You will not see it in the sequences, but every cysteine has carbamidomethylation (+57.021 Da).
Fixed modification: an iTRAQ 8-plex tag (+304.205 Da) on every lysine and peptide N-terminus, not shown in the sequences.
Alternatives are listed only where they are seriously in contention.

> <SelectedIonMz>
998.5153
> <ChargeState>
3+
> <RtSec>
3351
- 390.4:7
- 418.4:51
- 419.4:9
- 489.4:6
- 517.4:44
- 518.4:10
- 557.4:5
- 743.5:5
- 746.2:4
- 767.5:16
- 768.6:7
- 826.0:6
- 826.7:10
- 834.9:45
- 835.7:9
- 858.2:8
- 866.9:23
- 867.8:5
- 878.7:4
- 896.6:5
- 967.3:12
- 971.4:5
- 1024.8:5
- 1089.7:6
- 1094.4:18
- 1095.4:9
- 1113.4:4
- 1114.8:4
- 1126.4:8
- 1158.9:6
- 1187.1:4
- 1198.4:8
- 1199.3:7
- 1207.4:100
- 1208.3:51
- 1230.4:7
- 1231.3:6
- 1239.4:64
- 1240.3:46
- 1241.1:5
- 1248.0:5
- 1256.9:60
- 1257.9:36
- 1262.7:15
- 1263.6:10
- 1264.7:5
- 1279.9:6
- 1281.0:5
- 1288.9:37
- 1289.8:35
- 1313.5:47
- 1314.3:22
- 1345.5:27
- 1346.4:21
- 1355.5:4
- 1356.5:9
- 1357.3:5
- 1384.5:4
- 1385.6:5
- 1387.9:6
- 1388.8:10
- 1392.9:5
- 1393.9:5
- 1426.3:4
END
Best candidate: IVPEGEW[Dioxidation]DQFM[Oxidation]GSLREPLPATLR (prob. 35%); alternatively other (prob. 65%)
Observed mass: 2992.524 Da
Peak assignments: a_1 390.4, b_1 418.4, b_1 13C 419.4, a_2 489.4, b_2 517.4, b_2 13C 518.4, y_5 557.4, b_4 743.5, y_7 767.5, y_7 13C 768.6, y_21+++ 826.7, y_15++ 866.9, y_8-H2O 878.7, y_8 896.6, y_19++ 1126.4, y_21++ 1239.4, b_8 1262.7, b_8 13C 1263.6, y_22++ 1288.9

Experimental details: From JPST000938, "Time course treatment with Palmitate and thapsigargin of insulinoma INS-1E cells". organism=Rattus rattus. Recorded for this sample: material: INS-1E insulinoma cells; strain: INS-1E. The protein sample was treated with trypsin for digestion. Note that the data were acquired on LTQ Orbitrap Velos with CID fragmentation. Fragment tolerance: 0.5 m/z.